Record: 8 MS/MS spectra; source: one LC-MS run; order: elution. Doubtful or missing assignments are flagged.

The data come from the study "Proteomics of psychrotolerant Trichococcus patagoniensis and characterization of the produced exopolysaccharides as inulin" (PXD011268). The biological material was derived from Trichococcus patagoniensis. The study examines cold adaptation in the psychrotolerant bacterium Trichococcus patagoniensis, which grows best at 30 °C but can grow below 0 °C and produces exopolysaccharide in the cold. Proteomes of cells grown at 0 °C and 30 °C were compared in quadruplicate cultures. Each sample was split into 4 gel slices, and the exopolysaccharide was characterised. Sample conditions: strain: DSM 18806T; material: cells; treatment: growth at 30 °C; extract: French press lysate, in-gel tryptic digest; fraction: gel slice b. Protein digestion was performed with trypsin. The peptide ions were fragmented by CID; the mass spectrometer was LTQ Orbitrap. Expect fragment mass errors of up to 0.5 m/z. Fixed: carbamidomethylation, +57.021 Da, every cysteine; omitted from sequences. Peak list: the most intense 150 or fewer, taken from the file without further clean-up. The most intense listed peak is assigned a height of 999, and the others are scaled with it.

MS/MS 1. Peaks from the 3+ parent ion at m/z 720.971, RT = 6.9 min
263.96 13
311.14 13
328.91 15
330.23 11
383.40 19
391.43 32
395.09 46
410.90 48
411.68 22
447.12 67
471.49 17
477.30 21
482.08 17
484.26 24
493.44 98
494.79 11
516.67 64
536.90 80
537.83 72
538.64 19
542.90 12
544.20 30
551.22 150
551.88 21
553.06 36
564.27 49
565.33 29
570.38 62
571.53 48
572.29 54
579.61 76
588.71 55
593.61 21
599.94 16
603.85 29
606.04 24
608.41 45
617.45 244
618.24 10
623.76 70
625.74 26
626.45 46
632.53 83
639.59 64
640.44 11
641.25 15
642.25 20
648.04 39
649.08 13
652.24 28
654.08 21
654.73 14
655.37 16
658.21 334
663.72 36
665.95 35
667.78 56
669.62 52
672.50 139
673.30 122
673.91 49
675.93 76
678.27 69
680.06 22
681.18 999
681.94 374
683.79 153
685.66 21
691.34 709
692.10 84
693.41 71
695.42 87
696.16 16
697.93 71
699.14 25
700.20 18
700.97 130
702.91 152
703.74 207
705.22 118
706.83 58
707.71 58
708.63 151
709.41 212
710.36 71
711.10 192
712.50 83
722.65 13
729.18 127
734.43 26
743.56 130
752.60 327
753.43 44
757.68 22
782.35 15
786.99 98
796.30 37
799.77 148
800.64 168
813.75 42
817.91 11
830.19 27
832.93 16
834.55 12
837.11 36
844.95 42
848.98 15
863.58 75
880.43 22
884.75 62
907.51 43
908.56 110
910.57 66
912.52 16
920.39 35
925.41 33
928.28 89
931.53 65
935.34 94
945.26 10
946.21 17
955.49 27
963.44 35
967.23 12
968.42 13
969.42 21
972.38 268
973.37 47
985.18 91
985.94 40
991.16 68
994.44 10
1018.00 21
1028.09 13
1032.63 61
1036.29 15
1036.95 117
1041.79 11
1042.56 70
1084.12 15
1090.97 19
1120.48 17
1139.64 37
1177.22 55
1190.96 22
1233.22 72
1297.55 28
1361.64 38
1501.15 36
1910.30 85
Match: unknown

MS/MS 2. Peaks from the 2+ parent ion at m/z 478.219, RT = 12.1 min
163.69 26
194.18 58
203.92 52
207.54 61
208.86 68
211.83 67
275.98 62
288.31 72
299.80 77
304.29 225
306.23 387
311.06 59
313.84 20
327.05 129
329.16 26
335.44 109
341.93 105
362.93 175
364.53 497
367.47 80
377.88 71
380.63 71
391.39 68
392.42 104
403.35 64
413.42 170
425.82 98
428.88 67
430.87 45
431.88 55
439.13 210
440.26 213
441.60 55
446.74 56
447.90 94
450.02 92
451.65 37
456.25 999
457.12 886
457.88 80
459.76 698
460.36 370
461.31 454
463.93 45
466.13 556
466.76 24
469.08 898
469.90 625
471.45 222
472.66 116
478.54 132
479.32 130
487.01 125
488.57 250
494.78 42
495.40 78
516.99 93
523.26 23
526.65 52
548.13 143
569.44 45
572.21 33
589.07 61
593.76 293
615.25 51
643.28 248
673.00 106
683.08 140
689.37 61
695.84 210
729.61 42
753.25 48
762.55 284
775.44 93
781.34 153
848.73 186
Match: unidentified

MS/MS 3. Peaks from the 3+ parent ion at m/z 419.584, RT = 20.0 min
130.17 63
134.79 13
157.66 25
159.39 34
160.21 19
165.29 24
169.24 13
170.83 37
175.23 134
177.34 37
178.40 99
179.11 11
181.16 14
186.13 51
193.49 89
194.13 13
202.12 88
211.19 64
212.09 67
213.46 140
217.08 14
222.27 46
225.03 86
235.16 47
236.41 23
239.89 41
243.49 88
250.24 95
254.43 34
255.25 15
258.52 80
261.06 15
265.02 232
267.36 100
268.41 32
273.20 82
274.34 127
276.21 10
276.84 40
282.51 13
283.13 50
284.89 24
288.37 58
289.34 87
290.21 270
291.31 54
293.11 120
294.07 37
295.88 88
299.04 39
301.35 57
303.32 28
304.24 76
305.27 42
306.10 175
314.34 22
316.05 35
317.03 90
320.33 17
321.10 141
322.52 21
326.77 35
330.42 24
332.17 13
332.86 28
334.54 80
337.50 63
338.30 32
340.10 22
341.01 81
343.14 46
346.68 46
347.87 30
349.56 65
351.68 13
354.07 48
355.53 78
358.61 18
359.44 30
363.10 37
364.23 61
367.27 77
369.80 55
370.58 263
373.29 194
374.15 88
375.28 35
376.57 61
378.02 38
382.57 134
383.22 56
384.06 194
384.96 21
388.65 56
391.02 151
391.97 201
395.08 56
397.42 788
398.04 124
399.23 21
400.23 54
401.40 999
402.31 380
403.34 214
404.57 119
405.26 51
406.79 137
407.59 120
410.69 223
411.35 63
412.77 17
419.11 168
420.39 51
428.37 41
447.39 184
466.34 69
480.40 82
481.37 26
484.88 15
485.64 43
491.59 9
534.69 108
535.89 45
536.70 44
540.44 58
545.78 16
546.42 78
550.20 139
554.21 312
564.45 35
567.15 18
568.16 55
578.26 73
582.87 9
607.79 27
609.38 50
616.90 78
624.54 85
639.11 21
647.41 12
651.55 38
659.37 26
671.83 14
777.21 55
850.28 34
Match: unidentified

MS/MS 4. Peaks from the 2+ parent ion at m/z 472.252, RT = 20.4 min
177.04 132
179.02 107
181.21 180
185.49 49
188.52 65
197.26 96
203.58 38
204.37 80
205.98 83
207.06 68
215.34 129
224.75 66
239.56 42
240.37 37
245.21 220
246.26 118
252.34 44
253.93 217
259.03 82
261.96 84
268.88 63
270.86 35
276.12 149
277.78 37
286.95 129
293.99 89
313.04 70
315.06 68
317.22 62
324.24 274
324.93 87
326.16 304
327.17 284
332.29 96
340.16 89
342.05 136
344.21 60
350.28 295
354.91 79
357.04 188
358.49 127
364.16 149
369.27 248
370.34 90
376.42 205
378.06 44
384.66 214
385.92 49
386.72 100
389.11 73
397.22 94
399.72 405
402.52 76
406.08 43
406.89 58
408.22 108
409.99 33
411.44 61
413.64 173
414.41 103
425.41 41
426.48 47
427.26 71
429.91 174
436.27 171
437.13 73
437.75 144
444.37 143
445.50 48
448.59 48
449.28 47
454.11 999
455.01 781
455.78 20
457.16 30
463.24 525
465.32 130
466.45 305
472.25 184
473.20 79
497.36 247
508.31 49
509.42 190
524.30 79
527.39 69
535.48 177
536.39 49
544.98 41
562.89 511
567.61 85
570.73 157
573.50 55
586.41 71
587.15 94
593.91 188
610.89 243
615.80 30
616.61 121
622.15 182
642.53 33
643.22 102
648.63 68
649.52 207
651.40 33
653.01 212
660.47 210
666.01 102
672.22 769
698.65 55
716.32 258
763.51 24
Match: unknown

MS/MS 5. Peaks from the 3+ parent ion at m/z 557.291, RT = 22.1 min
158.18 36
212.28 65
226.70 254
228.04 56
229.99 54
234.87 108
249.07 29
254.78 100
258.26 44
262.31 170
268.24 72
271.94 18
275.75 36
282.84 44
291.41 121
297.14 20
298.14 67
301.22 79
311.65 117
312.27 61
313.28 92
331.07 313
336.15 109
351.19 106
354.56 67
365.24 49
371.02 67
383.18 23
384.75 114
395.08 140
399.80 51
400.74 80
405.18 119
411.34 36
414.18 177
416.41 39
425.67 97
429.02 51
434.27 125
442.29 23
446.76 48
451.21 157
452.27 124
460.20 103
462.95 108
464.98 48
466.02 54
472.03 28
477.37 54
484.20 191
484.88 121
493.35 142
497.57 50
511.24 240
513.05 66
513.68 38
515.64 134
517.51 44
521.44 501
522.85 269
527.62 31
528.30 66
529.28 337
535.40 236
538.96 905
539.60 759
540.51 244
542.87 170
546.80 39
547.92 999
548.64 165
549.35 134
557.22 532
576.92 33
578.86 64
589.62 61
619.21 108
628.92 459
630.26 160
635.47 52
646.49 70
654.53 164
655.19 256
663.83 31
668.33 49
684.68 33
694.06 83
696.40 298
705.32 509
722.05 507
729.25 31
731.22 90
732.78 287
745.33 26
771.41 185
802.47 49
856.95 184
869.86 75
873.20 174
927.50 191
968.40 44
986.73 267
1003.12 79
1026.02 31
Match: no confident match

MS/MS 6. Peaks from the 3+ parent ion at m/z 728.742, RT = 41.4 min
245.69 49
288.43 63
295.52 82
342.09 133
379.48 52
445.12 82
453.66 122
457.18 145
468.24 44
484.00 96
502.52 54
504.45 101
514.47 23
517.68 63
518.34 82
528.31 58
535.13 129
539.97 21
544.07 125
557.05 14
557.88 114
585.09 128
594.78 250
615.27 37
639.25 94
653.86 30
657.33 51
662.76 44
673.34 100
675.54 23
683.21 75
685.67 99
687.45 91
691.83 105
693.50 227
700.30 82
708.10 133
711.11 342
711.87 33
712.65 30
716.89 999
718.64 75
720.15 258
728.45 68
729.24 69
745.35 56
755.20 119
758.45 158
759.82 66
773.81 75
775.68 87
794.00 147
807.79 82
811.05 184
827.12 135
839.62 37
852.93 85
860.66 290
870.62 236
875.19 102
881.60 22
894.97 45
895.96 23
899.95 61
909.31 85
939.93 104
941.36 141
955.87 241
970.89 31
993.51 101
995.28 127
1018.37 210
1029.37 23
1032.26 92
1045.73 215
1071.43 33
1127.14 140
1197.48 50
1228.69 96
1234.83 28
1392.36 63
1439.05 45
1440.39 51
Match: unidentified

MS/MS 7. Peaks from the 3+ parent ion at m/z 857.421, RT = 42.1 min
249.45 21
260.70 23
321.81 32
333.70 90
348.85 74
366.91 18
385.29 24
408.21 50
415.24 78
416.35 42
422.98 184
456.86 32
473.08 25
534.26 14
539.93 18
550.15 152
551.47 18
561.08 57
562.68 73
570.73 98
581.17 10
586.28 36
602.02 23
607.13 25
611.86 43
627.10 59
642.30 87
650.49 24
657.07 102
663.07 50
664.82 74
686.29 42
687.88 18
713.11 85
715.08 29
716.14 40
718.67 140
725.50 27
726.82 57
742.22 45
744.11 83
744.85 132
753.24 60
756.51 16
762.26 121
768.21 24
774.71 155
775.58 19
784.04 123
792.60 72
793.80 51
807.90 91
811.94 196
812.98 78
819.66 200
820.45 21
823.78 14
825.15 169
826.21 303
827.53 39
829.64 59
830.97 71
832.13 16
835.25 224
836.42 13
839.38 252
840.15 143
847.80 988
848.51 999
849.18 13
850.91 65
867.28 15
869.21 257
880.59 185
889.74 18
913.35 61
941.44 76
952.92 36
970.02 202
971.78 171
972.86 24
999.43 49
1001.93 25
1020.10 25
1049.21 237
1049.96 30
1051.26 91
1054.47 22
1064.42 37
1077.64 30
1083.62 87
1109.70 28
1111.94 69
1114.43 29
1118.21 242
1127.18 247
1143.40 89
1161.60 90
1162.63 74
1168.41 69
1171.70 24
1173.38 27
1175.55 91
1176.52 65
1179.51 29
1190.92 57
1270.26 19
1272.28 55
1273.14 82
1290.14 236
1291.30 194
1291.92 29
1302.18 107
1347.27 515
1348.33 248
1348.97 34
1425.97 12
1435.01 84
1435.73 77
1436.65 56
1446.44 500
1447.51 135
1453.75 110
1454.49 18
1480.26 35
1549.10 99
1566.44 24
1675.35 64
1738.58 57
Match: no reliable match

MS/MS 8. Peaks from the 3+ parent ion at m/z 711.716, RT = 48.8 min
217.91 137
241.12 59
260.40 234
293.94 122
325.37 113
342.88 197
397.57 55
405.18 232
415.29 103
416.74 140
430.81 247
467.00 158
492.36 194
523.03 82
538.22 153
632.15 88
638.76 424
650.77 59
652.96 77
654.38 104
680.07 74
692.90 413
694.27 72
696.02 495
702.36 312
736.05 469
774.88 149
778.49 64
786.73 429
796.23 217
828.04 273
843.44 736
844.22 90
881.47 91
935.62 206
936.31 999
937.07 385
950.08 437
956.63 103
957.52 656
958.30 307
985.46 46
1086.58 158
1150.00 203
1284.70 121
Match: none found